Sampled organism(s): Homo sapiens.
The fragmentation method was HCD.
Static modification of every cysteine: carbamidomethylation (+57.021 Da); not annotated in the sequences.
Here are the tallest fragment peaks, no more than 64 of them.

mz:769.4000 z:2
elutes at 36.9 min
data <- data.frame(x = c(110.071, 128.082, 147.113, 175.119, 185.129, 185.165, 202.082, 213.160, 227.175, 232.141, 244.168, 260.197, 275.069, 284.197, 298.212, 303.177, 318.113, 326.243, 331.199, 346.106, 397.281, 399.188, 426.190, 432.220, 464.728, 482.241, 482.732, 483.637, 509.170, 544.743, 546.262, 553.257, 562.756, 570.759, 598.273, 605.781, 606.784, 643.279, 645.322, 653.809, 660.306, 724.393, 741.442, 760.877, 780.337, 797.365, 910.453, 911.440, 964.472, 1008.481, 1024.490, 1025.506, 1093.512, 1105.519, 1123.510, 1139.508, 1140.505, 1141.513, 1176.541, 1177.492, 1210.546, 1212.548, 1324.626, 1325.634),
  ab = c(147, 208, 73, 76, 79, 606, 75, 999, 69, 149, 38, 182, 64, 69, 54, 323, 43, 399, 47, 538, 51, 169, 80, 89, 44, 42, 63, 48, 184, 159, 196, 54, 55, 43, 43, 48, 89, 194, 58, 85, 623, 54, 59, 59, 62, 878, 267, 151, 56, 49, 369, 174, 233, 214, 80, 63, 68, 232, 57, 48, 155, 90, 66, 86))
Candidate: RILMNLHNNEAGR (0.90)
PTMs: none
Monoisotopic mass: 1536.7943 Da
Mass error: -5.8 ppm
Explained intensity: 36%
Backbone bonds with an ion: 9 of 12
Source protein: Protein Wnt-5a (WNT5A, P41221)
Interpreted peaks:
175.12: y(1)
232.14: y(2)
303.18: y(3)
432.22: y(4)
546.26: y(5)
660.31: y(6)
797.37: y(7)
399.19: y(7)^2+
910.45: y(8)
1024.49: y(9)
741.44: b(6)
643.28: y(6)-17
780.34: y(7)-17
645.32: b(11)-17^2+
110.07: H immonium